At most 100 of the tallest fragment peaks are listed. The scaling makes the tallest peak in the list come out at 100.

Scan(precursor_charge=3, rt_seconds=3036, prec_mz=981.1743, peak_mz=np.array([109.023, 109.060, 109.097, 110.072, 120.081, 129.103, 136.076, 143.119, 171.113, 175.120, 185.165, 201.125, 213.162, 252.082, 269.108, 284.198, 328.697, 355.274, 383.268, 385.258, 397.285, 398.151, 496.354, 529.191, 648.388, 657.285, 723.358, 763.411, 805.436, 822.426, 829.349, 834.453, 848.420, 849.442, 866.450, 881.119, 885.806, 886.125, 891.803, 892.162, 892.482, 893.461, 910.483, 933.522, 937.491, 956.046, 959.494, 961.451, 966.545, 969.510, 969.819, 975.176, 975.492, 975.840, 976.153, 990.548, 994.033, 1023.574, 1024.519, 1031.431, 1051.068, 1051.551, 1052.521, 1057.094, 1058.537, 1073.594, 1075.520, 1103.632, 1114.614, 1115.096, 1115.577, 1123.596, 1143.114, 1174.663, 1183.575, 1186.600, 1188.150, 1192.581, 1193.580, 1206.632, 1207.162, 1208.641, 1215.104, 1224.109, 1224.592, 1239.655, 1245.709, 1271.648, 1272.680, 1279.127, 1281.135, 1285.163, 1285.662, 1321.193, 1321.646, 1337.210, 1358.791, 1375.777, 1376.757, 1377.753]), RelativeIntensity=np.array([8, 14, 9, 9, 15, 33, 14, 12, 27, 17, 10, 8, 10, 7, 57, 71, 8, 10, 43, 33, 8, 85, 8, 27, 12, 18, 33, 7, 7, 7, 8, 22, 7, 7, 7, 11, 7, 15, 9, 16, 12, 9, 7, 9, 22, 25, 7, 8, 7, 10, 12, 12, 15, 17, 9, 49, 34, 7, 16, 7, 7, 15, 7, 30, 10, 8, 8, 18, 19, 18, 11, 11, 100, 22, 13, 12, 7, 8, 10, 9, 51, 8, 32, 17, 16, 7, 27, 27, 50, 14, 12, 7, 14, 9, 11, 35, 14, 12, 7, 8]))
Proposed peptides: {"MHEMKGDMAGAAAILGLFAALGERDLPR": "90%"}
Calculated mass: 2940.4772 Da; Mass error: +8.1 ppm; Backbone bonds with an ion: 10 of 27; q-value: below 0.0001; Protein: Probable cytosol aminopeptidase (pepA, Q72F03); Protein positions: 288-315; Species: Nitratidesulfovibrio vulgaris; Precursor neutral mass: 2940.501 Da
Peaks accounted for:
imm(H) 110.07
imm(F) 120.08
y1 175.12
b2 269.11
int. ILG 284.20
y5++ 328.70
y3 385.26
int. ILGL 397.29
b3 398.15
b4 529.19
b5 657.29
y26+++ 891.80
y27+++ 937.49
y19++ 956.05
precursor-H2O+++ 975.18
precursor-NH3+++ 975.49
y21++ 1057.09
y23++ 1143.11
y24++ 1207.16
y25++ 1272.68
b25++ 1279.13
y26++ 1337.21

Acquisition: The study's record names Nitratidesulfovibrio vulgaris str. Hildenborough and Methanococcus maripaludis S2. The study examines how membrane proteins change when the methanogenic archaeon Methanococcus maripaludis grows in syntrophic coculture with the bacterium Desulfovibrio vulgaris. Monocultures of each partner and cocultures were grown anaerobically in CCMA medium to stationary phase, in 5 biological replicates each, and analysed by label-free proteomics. Experimental condition: material: whole cells; medium: CCMA medium, anaerobic, 37 °C; time: stationary phase. Digestion: trypsin. Instrument used: Orbitrap Exploris 480. Fragmentation used: HCD.